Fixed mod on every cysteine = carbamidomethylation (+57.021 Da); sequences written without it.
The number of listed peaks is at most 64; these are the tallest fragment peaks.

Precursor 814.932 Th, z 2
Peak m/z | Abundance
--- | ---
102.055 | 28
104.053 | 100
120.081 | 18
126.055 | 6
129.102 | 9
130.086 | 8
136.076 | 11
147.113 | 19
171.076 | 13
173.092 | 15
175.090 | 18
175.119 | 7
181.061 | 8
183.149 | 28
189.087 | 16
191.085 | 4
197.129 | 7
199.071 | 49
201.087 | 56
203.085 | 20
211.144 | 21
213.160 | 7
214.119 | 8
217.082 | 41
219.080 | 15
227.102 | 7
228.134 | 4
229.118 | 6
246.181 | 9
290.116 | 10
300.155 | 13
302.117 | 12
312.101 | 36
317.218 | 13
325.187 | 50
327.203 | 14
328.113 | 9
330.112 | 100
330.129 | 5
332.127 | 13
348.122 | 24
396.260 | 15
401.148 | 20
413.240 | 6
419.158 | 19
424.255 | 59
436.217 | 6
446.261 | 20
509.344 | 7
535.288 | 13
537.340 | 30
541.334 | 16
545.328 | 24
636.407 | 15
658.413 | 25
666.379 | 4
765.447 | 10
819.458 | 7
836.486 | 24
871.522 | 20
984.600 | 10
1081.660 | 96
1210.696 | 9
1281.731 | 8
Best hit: ESMAEPLNVIVEAVK 0.99
Modified residues: none
Calculated mass: 1627.8491 Da
Bonds covered: 12 of 14
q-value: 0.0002
Observed mass: 1627.849 Da
Residues the ladder does not order: E1-S2, N8-V9
Ions assigned: 104.053 -> imm. M | 330.112 -> b3-H2O | 1081.660 -> y10 | 424.255 -> int. PLNV | 201.087 -> int. AE | 325.187 -> int. PLN | 199.071 -> b2-H2O | 217.082 -> b2 | 537.340 -> int. PLNVI | 102.055 -> a1 | 183.149 -> int. PL-CO | 658.413 -> y6 | 348.122 -> b3 | 545.328 -> y5 | 211.144 -> int. PL | 401.148 -> b4-H2O | 446.261 -> y4 | 871.522 -> y8 | 203.085 -> int. MA | 419.158 -> b4 | 147.113 -> y1 | 175.090 -> int. MA-CO | 541.334 -> y10^2+ | 189.087 -> a2 | 219.080 -> int. SM | 173.092 -> int. AE-CO | 636.407 -> int. PLNVIV | 327.203 -> int. LNV | 300.155 -> int. VEA | 332.127 -> int. MAE | 317.218 -> y3 | 984.600 -> y9 | 290.116 -> int. SMA | 1210.696 -> y11 | 246.181 -> y2 | 129.102 -> y1-H2O | 130.086 -> y1-NH3 | 1281.731 -> y12 | 214.119 -> int. NV | 213.160 -> int. VI | 227.102 -> int. EP | 229.118 -> int. VE | 413.240 -> int. IVEA | 228.134 -> int. LN | 191.085 -> int. SM-CO

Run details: Derived from Synechococcus elongatus PCC 7942 = FACHB-805. Sample conditions: strain: PCC 7942; material: isolated thylakoid membranes; genotype: wild type; medium: BG11; treatment: growth light (40 µmol photons m-2 s-1); time: 14 days. Digestion: trypsin. For these measurements the instrument was Q Exactive.